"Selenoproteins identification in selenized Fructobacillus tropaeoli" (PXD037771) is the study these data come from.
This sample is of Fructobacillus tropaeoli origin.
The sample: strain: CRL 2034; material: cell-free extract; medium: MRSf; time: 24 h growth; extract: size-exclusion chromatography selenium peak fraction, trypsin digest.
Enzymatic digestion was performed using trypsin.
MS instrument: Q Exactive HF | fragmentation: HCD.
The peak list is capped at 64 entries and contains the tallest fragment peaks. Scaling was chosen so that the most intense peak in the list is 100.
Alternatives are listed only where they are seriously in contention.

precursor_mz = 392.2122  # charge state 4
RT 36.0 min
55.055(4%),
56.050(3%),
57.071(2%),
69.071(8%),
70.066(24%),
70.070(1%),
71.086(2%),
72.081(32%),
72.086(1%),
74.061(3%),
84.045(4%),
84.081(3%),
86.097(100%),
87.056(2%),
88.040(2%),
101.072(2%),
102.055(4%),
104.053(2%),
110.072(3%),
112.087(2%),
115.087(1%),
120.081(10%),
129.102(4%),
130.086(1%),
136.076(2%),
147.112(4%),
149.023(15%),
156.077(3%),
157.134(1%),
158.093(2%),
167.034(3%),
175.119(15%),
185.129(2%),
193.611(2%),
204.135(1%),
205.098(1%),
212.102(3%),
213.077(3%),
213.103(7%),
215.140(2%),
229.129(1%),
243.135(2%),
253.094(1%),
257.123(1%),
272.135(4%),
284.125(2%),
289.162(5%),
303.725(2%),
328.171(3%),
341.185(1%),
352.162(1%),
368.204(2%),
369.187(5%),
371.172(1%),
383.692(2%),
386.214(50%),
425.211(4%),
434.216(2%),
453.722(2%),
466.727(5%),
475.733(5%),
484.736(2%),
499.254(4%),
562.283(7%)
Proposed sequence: NGRPHFGTTVIPNR (secure)
Chemical formula: C68H108N24O19
Calculated mass: 1564.8223 Da
Mass error: -1.6 ppm
Explained intensity: 73%
Backbone bonds with an ion: 8 of 13
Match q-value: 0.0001
Source protein: DNA-directed RNA polymerase subunit beta (rpoB, A0A3F3HHE0)
Location: 153-166
Protein's organism: Fructobacillus tropaeoli
Stretches of unproven order: N1-R3, P4-H5, F6-G7, V10-I11
Fragment ions:
55.055(4%) [n/a],
56.050(3%) [n/a],
57.071(2%) [n/a],
69.071(8%) [n/a],
70.066(24%) [immonium P],
70.070(1%) [n/a],
71.086(2%) [n/a],
72.081(32%) [immonium V],
72.086(1%) [n/a],
74.061(3%) [immonium T],
84.045(4%) [n/a],
84.081(3%) [n/a],
86.097(100%) [immonium L/I],
87.056(2%) [a1],
88.040(2%) [n/a],
101.072(2%) [n/a],
102.055(4%) [n/a],
104.053(2%) [n/a],
110.072(3%) [immonium H],
112.087(2%) [immonium R-NH3],
115.087(1%) [n/a],
120.081(10%) [immonium F],
129.102(4%) [n/a],
130.086(1%) [n/a],
136.076(2%) [n/a],
147.112(4%) [n/a],
149.023(15%) [n/a],
156.077(3%) [b3-NH3²⁺],
157.134(1%) [n/a],
158.093(2%) [y1-NH3],
167.034(3%) [n/a],
175.119(15%) [y1],
185.129(2%) [n/a],
193.611(2%) [y3²⁺],
204.135(1%) [n/a],
205.098(1%) [internal FG],
212.102(3%) [internal PN],
213.077(3%) [n/a],
213.103(7%) [n/a],
215.140(2%) [n/a],
229.129(1%) [n/a],
243.135(2%) [n/a],
253.094(1%) [n/a],
257.123(1%) [n/a],
272.135(4%) [y2-NH3],
284.125(2%) [n/a],
289.162(5%) [y2],
303.725(2%) [n/a],
328.171(3%) [b3],
341.185(1%) [n/a],
352.162(1%) [n/a],
368.204(2%) [y3-H2O],
369.187(5%) [y3-NH3],
371.172(1%) [n/a],
383.692(2%) [b7²⁺],
386.214(50%) [y3],
425.211(4%) [b8-H2O²⁺],
434.216(2%) [b8²⁺],
453.722(2%) [n/a],
466.727(5%) [n/a],
475.733(5%) [b9-H2O²⁺],
484.736(2%) [b9²⁺],
499.254(4%) [n/a],
562.283(7%) [b5]